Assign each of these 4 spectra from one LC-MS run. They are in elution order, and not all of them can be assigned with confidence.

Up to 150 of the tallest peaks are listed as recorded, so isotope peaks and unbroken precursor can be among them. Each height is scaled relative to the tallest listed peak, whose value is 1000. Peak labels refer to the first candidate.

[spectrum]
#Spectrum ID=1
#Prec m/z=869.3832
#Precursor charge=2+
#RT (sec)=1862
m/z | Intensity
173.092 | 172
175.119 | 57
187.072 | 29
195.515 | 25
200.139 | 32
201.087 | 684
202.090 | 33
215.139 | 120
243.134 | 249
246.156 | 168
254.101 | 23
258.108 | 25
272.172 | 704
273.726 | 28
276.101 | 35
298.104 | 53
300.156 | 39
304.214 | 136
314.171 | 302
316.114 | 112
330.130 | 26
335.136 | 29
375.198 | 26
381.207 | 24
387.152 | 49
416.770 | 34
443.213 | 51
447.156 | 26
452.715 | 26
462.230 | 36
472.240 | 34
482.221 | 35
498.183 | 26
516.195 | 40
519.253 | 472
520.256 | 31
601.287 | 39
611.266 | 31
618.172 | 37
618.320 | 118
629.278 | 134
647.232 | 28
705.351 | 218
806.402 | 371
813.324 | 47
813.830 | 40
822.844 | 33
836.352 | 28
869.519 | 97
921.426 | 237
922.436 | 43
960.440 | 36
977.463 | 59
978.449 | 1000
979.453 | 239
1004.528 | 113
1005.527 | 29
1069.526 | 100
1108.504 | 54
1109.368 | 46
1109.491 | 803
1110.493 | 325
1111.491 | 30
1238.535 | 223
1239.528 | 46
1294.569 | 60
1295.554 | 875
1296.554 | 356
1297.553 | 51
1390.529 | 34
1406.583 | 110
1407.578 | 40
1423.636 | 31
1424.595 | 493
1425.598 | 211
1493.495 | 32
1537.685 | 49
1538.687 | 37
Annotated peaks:
a2 173.09
y1 175.12
internal EG 187.07
b2 201.09
b2 isotope 202.09
internal EI-CO 215.14
internal EI 243.13
y2 246.16
internal EGE-H2O 298.10
internal IEG 300.16
b3 314.17
internal EGE 316.11
y3 375.20
b4 443.21
internal EGEM 447.16
y4 462.23
b5-H2O 482.22
y5 519.25
y5 isotope 520.26
a6 601.29
b6-H2O 611.27
y6 618.32
b6 629.28
y7 705.35
y8 806.40
y9 921.43
y9 isotope 922.44
y10-H2O 960.44
y10 978.45
y10 isotope 979.45
y11 1109.49
y11 isotope 1110.49
y11 2nd isotope 1111.49
y12 1238.54
y12 isotope 1239.53
y13 1295.55
y13 isotope 1296.55
y13 2nd isotope 1297.55
y14-H2O 1406.58
y14-H2O isotope 1407.58
y14 1424.60
y14 isotope 1425.60
y15 1537.69
y15 isotope 1538.69
Top hit: AEIEGEMGDTSVGSQ(deam)AR
Reliability: 99%
Formula: C68H112N20O31S | Precursor mass error: -0.3 ppm | Cleavages seen: 15 of 16 | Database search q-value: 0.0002 | Protein match: Protein RecA (recA, P74737) | Measured neutral mass: 1736.752 Da | Order not fixed by the main ion series: A1-E2

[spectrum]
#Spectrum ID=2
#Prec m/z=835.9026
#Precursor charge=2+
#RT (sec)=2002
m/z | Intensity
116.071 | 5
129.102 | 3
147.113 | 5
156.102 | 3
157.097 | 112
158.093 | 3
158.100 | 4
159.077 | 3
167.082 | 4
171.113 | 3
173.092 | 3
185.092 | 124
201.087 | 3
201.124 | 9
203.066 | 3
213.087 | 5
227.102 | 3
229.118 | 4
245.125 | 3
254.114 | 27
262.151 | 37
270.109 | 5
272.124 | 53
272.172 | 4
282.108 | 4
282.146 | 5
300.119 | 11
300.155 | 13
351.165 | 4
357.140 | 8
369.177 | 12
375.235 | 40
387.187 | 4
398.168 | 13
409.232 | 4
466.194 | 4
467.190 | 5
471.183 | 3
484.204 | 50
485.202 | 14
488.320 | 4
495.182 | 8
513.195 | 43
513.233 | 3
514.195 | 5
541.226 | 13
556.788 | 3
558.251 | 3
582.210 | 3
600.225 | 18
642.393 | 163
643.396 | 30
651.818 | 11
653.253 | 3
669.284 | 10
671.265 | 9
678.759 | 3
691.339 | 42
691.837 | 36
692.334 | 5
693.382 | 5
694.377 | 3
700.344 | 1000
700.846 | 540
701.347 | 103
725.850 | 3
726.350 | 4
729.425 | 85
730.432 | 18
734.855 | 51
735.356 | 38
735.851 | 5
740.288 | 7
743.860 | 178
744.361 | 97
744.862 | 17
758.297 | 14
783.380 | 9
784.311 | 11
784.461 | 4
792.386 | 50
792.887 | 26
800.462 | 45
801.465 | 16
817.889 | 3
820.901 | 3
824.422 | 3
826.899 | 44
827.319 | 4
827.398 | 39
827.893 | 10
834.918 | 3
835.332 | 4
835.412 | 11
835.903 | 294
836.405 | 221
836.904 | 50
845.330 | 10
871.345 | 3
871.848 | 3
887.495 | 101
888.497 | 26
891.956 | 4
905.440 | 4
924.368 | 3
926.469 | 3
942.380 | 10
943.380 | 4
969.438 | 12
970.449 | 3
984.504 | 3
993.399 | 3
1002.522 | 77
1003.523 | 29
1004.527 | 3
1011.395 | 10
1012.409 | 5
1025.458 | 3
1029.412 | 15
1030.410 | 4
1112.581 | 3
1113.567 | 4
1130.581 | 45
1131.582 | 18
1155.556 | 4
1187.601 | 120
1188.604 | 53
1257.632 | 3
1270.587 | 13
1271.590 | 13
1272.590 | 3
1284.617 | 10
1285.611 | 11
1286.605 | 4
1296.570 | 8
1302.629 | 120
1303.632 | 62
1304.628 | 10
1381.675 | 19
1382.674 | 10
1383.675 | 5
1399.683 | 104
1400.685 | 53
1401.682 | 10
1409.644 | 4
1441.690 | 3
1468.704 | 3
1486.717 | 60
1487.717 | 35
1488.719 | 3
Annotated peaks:
y1-NH3 158.09
a2 201.12
b2 229.12
b3-H2O 282.15
b3 300.16
y3 409.23
y6 693.38
y7 824.42
y10 1155.56
y11 1270.59
y11 isotope 1271.59
y11 2nd isotope 1272.59
Top hit: EVAVDTETMGLNPHR at M+2
Reliability: 35%
Measured neutral mass: 1669.791 Da (M+2 peak)

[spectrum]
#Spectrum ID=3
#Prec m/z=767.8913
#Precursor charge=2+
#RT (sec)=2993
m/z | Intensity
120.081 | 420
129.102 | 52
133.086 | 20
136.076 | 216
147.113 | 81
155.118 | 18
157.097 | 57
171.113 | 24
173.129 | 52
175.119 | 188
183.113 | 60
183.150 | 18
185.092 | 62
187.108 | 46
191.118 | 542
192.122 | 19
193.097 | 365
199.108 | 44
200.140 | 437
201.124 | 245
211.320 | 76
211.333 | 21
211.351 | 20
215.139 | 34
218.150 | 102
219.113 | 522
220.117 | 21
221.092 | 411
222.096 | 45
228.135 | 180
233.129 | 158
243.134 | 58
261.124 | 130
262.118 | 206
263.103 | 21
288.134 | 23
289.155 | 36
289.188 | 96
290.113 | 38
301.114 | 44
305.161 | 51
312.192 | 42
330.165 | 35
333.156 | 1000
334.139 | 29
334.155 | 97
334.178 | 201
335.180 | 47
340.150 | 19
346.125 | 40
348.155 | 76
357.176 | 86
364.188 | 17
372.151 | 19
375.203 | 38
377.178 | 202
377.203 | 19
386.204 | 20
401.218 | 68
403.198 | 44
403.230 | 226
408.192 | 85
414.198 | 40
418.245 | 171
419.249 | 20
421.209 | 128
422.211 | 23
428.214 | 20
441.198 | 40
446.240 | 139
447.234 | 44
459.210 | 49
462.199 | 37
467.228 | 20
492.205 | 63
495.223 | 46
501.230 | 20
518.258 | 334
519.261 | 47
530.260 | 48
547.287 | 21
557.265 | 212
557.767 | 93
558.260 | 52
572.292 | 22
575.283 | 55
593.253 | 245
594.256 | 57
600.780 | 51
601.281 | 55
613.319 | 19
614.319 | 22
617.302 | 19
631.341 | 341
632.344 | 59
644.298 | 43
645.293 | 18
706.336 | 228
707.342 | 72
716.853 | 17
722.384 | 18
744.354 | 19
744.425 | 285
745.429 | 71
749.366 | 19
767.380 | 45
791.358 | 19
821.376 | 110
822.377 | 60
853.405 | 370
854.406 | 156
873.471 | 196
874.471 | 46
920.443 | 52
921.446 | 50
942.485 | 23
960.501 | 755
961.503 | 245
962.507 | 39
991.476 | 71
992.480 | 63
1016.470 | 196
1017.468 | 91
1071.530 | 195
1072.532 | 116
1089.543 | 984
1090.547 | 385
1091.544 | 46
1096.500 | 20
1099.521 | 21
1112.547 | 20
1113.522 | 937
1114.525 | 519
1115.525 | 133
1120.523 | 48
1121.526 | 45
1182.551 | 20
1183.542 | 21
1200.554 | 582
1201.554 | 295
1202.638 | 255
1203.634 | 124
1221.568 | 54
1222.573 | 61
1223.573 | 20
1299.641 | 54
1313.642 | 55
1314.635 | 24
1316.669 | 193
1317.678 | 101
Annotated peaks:
F immonium 120.08
y1-H2O 129.10
y1 147.11
a2 191.12
a2 isotope 192.12
y2-H2O 200.14
y2-NH3 201.12
internal IE-CO 215.14
y2 218.15
b2 219.11
b2 isotope 220.12
internal NI 228.14
internal IE 243.13
internal FN 262.12
y3 289.19
internal N(deam)NA 301.11
a3 305.16
internal IES 330.17
b3 333.16
internal ESE 346.13
internal NIE 357.18
internal N(deam)NAA 372.15
internal FNI 375.20
y4-NH3 386.20
y4 403.23
internal IN(deam)NA 414.20
a4 418.25
a4 isotope 419.25
b4 446.24
internal IESE 459.21
y5-NH3 501.23
y5 518.26
y5 isotope 519.26
a5 547.29
b5-NH3 558.26
b5 575.28
y6-NH3 614.32
y6 631.34
y6 isotope 632.34
b6-H2O 644.30
b6-NH3 645.29
y7 744.43
y7 isotope 745.43
b7 791.36
y8 873.47
y8 isotope 874.47
y9-H2O 942.49
y9 960.50
y9 isotope 961.50
y9 2nd isotope 962.51
y10-H2O 1071.53
y10-H2O isotope 1072.53
y10 1089.54
y10 isotope 1090.55
y10 2nd isotope 1091.54
y11 1202.64
y11 isotope 1203.63
y12 1316.67
y12 isotope 1317.68
Top hit: AFNIESEIIN(deam)NAAK
Reliability: 98%
Formula: C67H107N17O24 | Precursor mass error: +0.4 ppm | Cleavages seen: 12 of 13 | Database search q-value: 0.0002 | Protein match: Anti-sigma factor antagonist (slr1859, P73609) | Measured neutral mass: 1533.768 Da | Order not fixed by the main ion series: A1-F2

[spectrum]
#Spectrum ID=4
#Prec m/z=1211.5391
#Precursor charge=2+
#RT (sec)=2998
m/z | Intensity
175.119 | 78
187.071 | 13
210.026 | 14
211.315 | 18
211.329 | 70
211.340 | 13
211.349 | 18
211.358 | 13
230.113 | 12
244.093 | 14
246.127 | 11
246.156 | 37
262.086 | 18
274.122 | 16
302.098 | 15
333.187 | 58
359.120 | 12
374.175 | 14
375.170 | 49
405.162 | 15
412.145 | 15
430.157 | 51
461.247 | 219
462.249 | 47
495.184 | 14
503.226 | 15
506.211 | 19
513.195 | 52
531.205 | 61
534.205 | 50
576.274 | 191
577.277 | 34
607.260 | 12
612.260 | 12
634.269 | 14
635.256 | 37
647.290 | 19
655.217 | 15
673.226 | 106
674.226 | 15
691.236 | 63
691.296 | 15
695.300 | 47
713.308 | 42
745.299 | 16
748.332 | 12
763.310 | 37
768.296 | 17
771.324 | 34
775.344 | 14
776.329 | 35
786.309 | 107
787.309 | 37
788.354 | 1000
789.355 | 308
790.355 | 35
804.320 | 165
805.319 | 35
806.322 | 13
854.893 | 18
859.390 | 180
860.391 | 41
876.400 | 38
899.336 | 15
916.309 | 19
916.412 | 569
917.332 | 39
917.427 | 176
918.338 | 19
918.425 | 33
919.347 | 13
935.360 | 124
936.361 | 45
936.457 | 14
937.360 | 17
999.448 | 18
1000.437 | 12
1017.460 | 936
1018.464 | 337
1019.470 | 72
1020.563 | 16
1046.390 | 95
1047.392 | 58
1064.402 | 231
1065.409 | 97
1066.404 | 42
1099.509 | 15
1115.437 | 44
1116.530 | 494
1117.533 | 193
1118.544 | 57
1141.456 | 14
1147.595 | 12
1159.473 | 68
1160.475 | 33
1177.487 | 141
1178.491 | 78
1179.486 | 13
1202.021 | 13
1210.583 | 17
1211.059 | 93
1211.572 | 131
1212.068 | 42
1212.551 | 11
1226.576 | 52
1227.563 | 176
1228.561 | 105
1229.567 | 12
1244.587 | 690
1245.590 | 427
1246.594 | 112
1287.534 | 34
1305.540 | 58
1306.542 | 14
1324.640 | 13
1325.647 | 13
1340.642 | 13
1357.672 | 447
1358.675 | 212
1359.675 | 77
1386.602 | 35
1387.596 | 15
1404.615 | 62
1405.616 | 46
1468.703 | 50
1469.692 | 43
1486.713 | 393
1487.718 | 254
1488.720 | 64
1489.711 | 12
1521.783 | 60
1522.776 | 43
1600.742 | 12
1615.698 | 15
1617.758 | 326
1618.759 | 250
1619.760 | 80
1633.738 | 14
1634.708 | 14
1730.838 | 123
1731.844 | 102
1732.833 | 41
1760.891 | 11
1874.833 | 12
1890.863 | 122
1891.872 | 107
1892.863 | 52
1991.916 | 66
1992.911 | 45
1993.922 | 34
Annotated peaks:
y1 175.12
internal GE 187.07
internal GAT 230.11
internal DQ 244.09
internal C(cam)L-CO 246.13
y2 246.16
internal TC(cam) 262.09
internal C(cam)L 274.12
b3 302.10
y3 333.19
b4 359.12
internal LME 374.18
internal TC(cam)L 375.17
internal C(cam)LM 405.16
b5-H2O 412.15
b5 430.16
y4 461.25
y4 isotope 462.25
internal TC(cam)LM 506.21
b6-H2O 513.20
b6 531.21
internal C(cam)LME 534.21
y5 576.27
y5 isotope 577.28
b7-H2O 673.23
b7-H2O isotope 674.23
b7 691.24
y6 691.30
y7-NH3 771.32
a8 776.33
b8-H2O 786.31
b8-H2O isotope 787.31
y7 788.35
y7 isotope 789.36
y7 2nd isotope 790.36
b8 804.32
b8 isotope 805.32
b8 2nd isotope 806.32
y8 859.39
y8 isotope 860.39
y9 916.41
b9 935.36
b9 isotope 936.36
b9 2nd isotope 937.36
y10-H2O 999.45
y10-NH3 1000.44
y10 1017.46
y10 isotope 1018.46
y10 2nd isotope 1019.47
b10-H2O 1046.39
b10-H2O isotope 1047.39
b10 1064.40
b10 isotope 1065.41
b10 2nd isotope 1066.40
y11-NH3 1099.51
y11 1116.53
y11 isotope 1117.53
y11 2nd isotope 1118.54
b11-H2O 1159.47
b11-H2O isotope 1160.48
b11 1177.49
b11 isotope 1178.49
b11 2nd isotope 1179.49
precursor-H2O^2+ 1202.02
y12-H2O 1226.58
y12-NH3 1227.56
y12-NH3 isotope 1228.56
y12-NH3 2nd isotope 1229.57
y12 1244.59
y12 isotope 1245.59
y12 2nd isotope 1246.59
b12-H2O 1287.53
b12 1305.54
b12 isotope 1306.54
y13-NH3 1340.64
y13 1357.67
y13 isotope 1358.68
y13 2nd isotope 1359.68
b13-H2O 1386.60
b13-H2O isotope 1387.60
b13 1404.62
b13 isotope 1405.62
y14-H2O 1468.70
y14 1486.71
y14 isotope 1487.72
y14 2nd isotope 1488.72
y14 3rd isotope 1489.71
b16-H2O 1615.70
y15 1617.76
y15 isotope 1618.76
y15 2nd isotope 1619.76
y16 1730.84
y16 isotope 1731.84
y16 2nd isotope 1732.83
y17 1890.86
y17 isotope 1891.87
y17 2nd isotope 1892.86
y18 1991.92
y18 isotope 1992.91
y18 2nd isotope 1993.92
Top hit: DGEGATC(cam)LMEIQVTGAPDDQSAR at M+1
Reliability: 99%
Formula: C96H157N29O40S2 | Cleavages seen: 20 of 22 | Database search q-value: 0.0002 | Protein match: Arginine biosynthesis bifunctional protein ArgJ (argJ, P74122) | Measured neutral mass: 2421.064 Da (M+1 peak) | Order not fixed by the main ion series: D1-E3

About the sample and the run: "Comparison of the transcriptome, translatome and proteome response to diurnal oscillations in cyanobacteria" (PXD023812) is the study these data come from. The material is from Synechocystis sp. PCC 6803 substr. GT-I. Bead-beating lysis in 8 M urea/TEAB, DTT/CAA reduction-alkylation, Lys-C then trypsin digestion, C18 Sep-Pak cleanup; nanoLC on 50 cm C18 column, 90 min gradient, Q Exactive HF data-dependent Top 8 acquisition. Recorded for this sample: strain: PCC 6803 substrain GT-I; material: cells; medium: BG-11; setting: turbidostat photobioreactor, artificial day-night light regime, 7% CO2. The peptides result from digestion with trypsin. The mass spectrometer used was Q Exactive HF, with HCD as the fragmentation method.